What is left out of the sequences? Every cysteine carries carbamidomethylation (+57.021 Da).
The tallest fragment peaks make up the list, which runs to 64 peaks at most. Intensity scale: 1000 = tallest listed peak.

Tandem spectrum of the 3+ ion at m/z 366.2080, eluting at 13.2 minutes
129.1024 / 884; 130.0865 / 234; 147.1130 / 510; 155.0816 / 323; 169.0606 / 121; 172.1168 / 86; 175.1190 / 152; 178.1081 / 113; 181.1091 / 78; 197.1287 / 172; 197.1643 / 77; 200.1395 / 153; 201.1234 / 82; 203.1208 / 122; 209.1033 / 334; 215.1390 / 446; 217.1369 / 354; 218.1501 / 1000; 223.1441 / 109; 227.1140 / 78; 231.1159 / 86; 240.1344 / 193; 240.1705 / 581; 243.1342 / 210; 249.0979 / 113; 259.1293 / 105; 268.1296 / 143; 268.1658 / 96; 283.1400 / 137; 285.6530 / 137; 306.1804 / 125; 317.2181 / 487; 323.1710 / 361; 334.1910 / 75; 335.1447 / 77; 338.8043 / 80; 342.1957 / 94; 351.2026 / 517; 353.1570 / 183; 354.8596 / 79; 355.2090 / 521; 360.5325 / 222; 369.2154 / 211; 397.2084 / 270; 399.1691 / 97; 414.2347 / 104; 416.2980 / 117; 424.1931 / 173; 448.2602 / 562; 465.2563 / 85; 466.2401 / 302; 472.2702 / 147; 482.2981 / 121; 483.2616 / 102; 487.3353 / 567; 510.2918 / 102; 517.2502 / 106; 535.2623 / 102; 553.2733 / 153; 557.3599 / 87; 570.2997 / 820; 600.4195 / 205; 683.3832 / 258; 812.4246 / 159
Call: (carb)-KIEISQHAK [85%]
Monoisotopic mass: 1095.6037 Da; Mass error: -1.4 ppm; Bonds covered: 6 of 8; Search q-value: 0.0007; From protein: Large ribosomal subunit protein eL43 (Rpl37a, P61514); Residues: 28-36; Observed mass: 1095.602 Da; Order not shown by the fragments: K1-I2, S5-Q6
Matched peaks:
129.1024 / 884 [y1-H2O]; 130.0865 / 234 [y1-NH3]; 147.1130 / 510 [y1]; 155.0816 / 323 [unassigned]; 169.0606 / 121 [unassigned]; 172.1168 / 86 [unassigned]; 175.1190 / 152 [unassigned]; 178.1081 / 113 [y3 2+]; 181.1091 / 78 [unassigned]; 197.1287 / 172 [unassigned]; 197.1643 / 77 [unassigned]; 200.1395 / 153 [y2-H2O]; 201.1234 / 82 [y2-NH3]; 203.1208 / 122 [unassigned]; 209.1033 / 334 [unassigned]; 215.1390 / 446 [unassigned]; 217.1369 / 354 [unassigned]; 218.1501 / 1000 [y2]; 223.1441 / 109 [unassigned]; 227.1140 / 78 [unassigned]; 231.1159 / 86 [unassigned]; 240.1344 / 193 [unassigned]; 240.1705 / 581 [unassigned]; 243.1342 / 210 [unassigned]; 249.0979 / 113 [unassigned]; 259.1293 / 105 [unassigned]; 268.1296 / 143 [unassigned]; 268.1658 / 96 [b2-NH3]; 283.1400 / 137 [unassigned]; 285.6530 / 137 [y5 2+]; 306.1804 / 125 [unassigned]; 317.2181 / 487 [unassigned]; 323.1710 / 361 [unassigned]; 334.1910 / 75 [unassigned]; 335.1447 / 77 [internal-SQH-H2O]; 338.8043 / 80 [unassigned]; 342.1957 / 94 [y6 2+]; 351.2026 / 517 [unassigned]; 353.1570 / 183 [internal-SQH]; 354.8596 / 79 [unassigned]; 355.2090 / 521 [y3]; 360.5325 / 222 [p-NH3 3+]; 369.2154 / 211 [unassigned]; 397.2084 / 270 [b3-NH3]; 399.1691 / 97 [unassigned]; 414.2347 / 104 [b3]; 416.2980 / 117 [unassigned]; 424.1931 / 173 [internal-SQHA]; 448.2602 / 562 [unassigned]; 465.2563 / 85 [y4-H2O]; 466.2401 / 302 [y4-NH3]; 472.2702 / 147 [unassigned]; 482.2981 / 121 [unassigned]; 483.2616 / 102 [unassigned]; 487.3353 / 567 [unassigned]; 510.2918 / 102 [b4-NH3]; 517.2502 / 106 [unassigned]; 535.2623 / 102 [unassigned]; 553.2733 / 153 [y5-NH3]; 557.3599 / 87 [unassigned]; 570.2997 / 820 [y5]; 600.4195 / 205 [unassigned]; 683.3832 / 258 [y6]; 812.4246 / 159 [y7]

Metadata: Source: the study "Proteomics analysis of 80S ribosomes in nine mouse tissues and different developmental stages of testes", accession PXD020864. The sample originates from Mus musculus. Sample details: material: testis; time: adult; extract: 80S ribosome (monosome) proteins. Enzyme used for proteolysis: trypsin. The fragmentation method was HCD, and the measurements were made on Orbitrap Fusion Lumos.